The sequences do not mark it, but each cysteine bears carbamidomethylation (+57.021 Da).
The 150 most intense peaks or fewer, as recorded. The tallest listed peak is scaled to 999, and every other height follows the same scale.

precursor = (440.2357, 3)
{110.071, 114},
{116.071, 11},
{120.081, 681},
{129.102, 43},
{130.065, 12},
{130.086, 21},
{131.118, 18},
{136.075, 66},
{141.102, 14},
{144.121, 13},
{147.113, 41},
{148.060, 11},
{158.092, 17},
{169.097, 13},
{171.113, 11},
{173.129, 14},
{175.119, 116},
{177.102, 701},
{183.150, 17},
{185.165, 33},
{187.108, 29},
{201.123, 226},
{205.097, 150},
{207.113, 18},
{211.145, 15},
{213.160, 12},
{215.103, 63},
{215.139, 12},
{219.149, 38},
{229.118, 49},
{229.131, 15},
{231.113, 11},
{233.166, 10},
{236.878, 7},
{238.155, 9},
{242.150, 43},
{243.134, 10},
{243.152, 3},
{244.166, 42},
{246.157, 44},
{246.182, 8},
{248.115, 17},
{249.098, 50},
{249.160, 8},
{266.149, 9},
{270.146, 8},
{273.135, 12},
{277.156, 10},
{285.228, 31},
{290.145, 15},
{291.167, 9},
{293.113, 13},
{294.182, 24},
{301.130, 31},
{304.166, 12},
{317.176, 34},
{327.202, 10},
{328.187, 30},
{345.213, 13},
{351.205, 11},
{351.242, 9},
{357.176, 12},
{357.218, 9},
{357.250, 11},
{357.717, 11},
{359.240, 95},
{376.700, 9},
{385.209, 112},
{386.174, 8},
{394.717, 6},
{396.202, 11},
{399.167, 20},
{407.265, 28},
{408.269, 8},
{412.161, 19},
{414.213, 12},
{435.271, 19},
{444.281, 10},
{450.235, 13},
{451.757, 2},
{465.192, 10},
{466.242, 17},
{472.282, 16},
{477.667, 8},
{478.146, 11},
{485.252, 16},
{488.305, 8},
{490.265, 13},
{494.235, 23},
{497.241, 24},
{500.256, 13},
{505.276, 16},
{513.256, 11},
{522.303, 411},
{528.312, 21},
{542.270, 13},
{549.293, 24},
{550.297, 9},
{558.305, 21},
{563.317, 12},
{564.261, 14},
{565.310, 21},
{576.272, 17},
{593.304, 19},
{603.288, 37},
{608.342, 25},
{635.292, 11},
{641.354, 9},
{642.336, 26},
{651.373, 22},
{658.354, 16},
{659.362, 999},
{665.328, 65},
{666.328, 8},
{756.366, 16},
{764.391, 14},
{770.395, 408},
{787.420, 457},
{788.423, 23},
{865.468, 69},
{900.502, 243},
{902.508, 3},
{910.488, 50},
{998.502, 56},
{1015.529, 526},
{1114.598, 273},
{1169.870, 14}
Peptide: GFVDIQHYIAR
Estimated confidence: 0.99
Error: +1.7 ppm | Bonds covered: 9 of 10 | Stretches of unproven order: G1-F2
Ion assignments: immonium H (110.071) | immonium F (120.081) | immonium Y (136.075) | y1-NH3 (158.092) | y1 (175.119) | a2 (177.102) | VD-CO internal (187.108) | DI-CO internal (201.123) | b2 (205.097) | VD internal (215.103) | DI internal (229.118) | y2-NH3 (229.131) | IQ internal (242.150) | IQ internal isotope (243.152) | y2 (246.157) | YI-CO internal (249.160) | HY-CO internal (273.135) | YI internal (277.156) | HY internal (301.130) | b3 (304.166) | VDI internal (328.187) | DIQ internal (357.176) | y3 (359.240) | HYI internal (414.213) | HYIA internal (485.252) | DIQH internal (494.235) | y4-NH3 (505.276) | y4 (522.303) | IQHY internal (542.270) | y9-NH3^2+ (549.293) | y5 (659.362) | y6-NH3 (770.395) | y6 (787.420) | y6 isotope (788.423) | y7 (900.502) | y8-NH3 (998.502) | y8 (1015.529) | y9 (1114.598)

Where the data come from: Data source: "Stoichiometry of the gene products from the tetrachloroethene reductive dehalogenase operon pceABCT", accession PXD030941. Peptides were generated by digestion with trypsin. Acquisition instrument: Orbitrap Exploris 480.